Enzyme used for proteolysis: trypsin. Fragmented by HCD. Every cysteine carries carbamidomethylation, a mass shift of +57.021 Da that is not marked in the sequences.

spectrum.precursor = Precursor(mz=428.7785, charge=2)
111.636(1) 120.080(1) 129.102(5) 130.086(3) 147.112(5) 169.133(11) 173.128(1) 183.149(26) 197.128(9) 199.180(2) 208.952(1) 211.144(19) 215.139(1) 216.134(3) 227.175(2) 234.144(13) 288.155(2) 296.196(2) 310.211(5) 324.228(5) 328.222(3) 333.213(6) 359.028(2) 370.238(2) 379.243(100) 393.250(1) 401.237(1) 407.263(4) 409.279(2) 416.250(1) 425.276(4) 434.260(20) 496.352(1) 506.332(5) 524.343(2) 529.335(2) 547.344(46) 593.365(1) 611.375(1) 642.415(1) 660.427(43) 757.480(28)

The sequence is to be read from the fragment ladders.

Precursor: m/z 428.7785; charge: 2+; neutral mass: 855.542 Da.

The y series goes from the C-terminus, and its starting value is water plus a proton (19.018):
y1 147.112: +128.094 = K
y2 234.144: +87.032 = S
y3 333.213: +99.069 = V
y4 434.260: +101.047 = T
y5 547.344: +113.084 = L/I
y6 660.427: +113.083 = L/I
y7 757.480: +97.053 = P
Taking the last y ion from MH+ leaves 99.07 = V

b series (read from the N-terminus; start 1.007, a proton):
b2 197.128: +196.121 = possibly P + V
b3 310.211: +113.083 = L/I
b5 524.343: +214.132 = possibly L/I + T
Whole peptide (MH+, less water) minus the last b ion: 314.20 = a stretch that the mass alone does not identify

It matches VPLITVSK, which is 855.543 Da by calculation. The masses do not tell L from I, so that choice is not read from the ladders.

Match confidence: 99%
Ions assigned:
y1-H2O 129.10
y1-NH3 130.09
y1 147.11
a2 169.13
int(PL-CO) 183.15
b2 197.13
int(LI-CO) 199.18
int(PL) 211.14
int(IT) 215.14
y2-H2O 216.13
int(LI) 227.18
y2 234.14
int(TVS) 288.16
b3 310.21
int(PLI) 324.23
int(LIT) 328.22
y3 333.21
y7-H2O^2+ 370.24
y7^2+ 379.24
int(ITVS) 401.24
y4-H2O 416.25
int(PLIT) 425.28
y4 434.26
a5 496.35
b5-H2O 506.33
b5 524.34
y5-H2O 529.34
y5 547.34
int(PLITVS) 611.38
y6-H2O 642.42
y6 660.43
y7 757.48